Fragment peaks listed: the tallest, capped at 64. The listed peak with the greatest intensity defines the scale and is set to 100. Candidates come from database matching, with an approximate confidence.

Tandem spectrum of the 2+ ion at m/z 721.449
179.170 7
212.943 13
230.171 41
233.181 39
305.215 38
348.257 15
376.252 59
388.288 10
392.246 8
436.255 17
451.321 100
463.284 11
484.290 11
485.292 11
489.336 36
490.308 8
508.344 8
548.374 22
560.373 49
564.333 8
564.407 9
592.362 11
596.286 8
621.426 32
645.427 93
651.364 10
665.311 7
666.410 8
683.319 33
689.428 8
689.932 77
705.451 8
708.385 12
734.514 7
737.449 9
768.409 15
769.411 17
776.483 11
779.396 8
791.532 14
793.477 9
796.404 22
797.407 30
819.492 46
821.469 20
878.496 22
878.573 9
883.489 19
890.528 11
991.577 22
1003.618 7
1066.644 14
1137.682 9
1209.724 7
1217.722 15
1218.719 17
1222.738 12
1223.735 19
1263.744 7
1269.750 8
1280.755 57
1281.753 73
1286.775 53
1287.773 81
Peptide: [TMTpro]-ASTSGLGIK[TMTpro] [confident]
Formula: C51[13C]14H114N12[15N]4O19 | Calculated monoisotopic mass: 1440.8797 Da | Share of listed intensity explained: 28% | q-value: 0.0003 | From protein: Histone-lysine N-methyltransferase SETDB1 (SETDB1, Q15047) | Species: Homo sapiens | Precursor neutral mass: 1440.883 Da | Residues the ladder does not order: none
Matched peaks:
* 451.321 = y(1)+
* 564.407 = y(2)+
* 621.426 = y(3)+
* 734.514 = y(4)+
* 791.532 = y(5)+
* 878.573 = y(6)+
* 490.308 = y(7)++
* 1066.644 = y(8)+
* 376.252 = b(1)+
* 463.284 = b(2)+
* 564.333 = b(3)+
* 651.364 = b(4)+
* 708.385 = b(5)+
* 821.469 = b(6)+
* 878.496 = b(7)+
* 991.577 = b(8)+
* 348.257 = a(1)+
* 793.477 = a(6)+
* 305.215 = whole tag

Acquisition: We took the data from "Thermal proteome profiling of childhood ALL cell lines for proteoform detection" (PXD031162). organism=Homo sapiens. Sample details: material: cells; health: childhood B cell precursor acute lymphoblastic leukemia; extract: soluble protein after heat treatment; fraction: 57. Digest: trypsin. Acquired on Q Exactive HF with HCD.